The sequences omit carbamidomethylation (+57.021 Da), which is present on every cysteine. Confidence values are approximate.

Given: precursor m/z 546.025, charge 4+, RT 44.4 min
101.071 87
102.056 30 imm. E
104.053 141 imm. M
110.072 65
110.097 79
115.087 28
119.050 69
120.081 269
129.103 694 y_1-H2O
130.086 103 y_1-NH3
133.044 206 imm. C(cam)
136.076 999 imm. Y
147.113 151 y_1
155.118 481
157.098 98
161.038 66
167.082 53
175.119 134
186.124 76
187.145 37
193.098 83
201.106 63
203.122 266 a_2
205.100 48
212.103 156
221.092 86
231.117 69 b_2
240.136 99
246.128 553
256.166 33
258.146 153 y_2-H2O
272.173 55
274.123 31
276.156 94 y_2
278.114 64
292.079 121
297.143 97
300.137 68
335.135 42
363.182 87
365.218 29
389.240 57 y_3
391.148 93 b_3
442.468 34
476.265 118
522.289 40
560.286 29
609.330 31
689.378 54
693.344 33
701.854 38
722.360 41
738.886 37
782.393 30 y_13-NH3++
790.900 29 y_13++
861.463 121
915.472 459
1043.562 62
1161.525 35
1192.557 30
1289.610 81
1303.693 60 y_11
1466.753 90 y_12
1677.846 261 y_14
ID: VMCIPNYSEGRDLEKIEK
Est. probability: 0.99
Modifications: only the fixed ones
Calculated monoisotopic mass: 2180.0606 Da
Bonds covered: 9 of 17
Source protein: glutamate formimidoyltransferase (ftcD, A0A0B7GVZ6)
Observed mass: 2180.071 Da
Order not fixed by the main ion series: V1-M2, S8-K15

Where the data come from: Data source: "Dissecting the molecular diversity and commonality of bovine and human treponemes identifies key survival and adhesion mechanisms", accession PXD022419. Protein cleavage by trypsin. Measured on Q Exactive.